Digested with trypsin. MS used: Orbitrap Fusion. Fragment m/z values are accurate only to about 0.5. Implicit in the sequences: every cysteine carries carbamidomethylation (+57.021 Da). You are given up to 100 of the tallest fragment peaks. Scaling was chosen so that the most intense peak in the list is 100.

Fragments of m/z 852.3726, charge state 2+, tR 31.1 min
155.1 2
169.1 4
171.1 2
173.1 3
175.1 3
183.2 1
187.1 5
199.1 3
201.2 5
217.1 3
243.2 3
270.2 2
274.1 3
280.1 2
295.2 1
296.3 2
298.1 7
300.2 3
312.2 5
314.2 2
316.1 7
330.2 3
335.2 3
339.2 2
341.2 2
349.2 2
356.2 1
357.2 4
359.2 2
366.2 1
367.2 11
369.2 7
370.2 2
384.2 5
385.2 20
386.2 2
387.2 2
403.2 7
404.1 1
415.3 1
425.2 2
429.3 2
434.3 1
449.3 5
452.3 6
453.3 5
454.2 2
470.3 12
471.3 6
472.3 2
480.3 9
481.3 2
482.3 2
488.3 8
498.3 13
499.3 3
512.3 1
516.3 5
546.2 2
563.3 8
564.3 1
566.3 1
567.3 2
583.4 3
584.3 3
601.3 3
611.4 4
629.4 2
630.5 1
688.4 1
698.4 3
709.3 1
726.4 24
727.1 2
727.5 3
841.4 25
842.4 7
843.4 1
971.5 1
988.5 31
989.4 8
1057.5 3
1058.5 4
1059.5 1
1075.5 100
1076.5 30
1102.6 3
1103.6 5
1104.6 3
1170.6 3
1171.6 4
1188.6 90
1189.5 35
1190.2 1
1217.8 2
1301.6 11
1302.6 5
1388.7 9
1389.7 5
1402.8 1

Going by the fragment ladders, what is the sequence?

Precursor neutral mass is 1702.731 Da (m/z 852.3726, charge state 2+).

Reading from the C-terminal end, the y series starts at water plus a proton (19.018):
y1 175.1: +156.1 = R
y2 335.2: +160.1 = C(+57.02)
y3 449.3: +114.1 = N
y4 563.3: +114.0 = N
y5 726.4: +163.1 = Y
y6 841.4: +115.0 = D
y7 988.5: +147.1 = F
y8 1075.5: +87.0 = S
y9 1188.6: +113.1 = L/I
y10 1301.6: +113.0 = L/I
y11 1388.7: +87.1 = S
Step from the final y ion to the whole peptide (MH+): 315.0 = a gap consistent with E + W

b series, N-terminal residue first, counted from a proton (1.007):
b(n) 187.1: +186.1 = a gap consistent with W, or A + D, or E + G, or S + V
b(n) 316.1: +129.0 = E
b(n) 403.2: +87.1 = S
b(n) 516.3: +113.1 = L/I
b(n) 629.4: +113.1 = L/I

From these steps alone: [186.1 Da]ESLLSFDYNNCR. L is written for L/I.

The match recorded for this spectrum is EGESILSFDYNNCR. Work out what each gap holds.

- EG: calculated 186.064, observed 186.1
Whole peptide: calculated 1702.726 Da, measured 1702.731.

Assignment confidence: almost certain, 99%
Identified fragments:
y8	1075.5
y9	1188.6
y9 M+1	1189.5
y7	988.5
y8 M+1	1076.5
y6	841.4
y5	726.4
b4-H2O	385.2
b5-H2O	498.3
y10	1301.6
y11	1388.7
y7 M+1	989.4
y4	563.3
a5	488.3
b3-H2O	298.1
b4	403.2
b3	316.1
y6 M+1	842.4
b2	187.1
b5	516.3
y10 M+1	1302.6
y11 M+1	1389.7
y3	449.3
y8-NH3	1058.5
b6-H2O	611.4
b2-H2O	169.1
y9-NH3	1171.6
y9-H2O	1170.6
a6	601.3
y1	175.1
y8-H2O	1057.5
b7-H2O	698.4
y2	335.2
y4-NH3	546.2
b6	629.4
y8-NH3 M+1	1059.5
y4 M+1	564.3
b4 M+1	404.1